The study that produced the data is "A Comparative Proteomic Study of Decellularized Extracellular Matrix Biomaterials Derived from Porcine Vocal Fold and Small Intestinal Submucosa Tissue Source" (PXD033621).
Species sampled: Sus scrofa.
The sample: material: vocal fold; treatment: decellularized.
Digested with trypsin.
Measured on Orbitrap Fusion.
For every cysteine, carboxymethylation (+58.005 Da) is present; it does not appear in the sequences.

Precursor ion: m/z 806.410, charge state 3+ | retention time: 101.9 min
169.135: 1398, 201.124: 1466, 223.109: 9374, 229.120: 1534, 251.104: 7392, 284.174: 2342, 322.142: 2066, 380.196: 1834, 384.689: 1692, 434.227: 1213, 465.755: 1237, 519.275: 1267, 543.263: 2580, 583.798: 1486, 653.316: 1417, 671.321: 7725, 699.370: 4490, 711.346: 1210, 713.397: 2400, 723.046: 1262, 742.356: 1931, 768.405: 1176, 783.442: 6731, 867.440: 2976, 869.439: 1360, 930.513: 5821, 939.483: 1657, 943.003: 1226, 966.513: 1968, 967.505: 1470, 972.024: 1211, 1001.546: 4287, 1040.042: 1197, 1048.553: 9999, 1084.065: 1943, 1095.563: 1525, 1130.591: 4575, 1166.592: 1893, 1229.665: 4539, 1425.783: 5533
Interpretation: SYAPGGPAYQPVVEAFGTDILHK (confidence 90%)
Share of listed intensity explained: 71%
Bonds covered: 10 of 22
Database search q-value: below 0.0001
Measured neutral mass: 2416.208 Da
Residues whose order the peaks leave open: S1-Y2, P4-G6, P7-Q10, P11-V12, G17-L21, H22-K23
Fragment annotation:
- y20^2, 1048.553
- a2, 223.109
- b2, 251.104
- y7, 783.442
- y8, 930.513
- y13, 1425.783
- y10, 1130.591
- y11, 1229.665
- y20^3, 699.370
- y9, 1001.546
- internal-PGGPAY, 543.263
- y13^2, 713.397
- y2, 284.174
- b3, 322.142
- y21^2, 1084.065
- internal-PGGPA, 380.196
- internal-VE, 229.120
- internal-VE-CO, 201.124
- y21^3, 723.046
- y8^2, 465.755
- y17^2, 943.003
- y20-NH3^2, 1040.042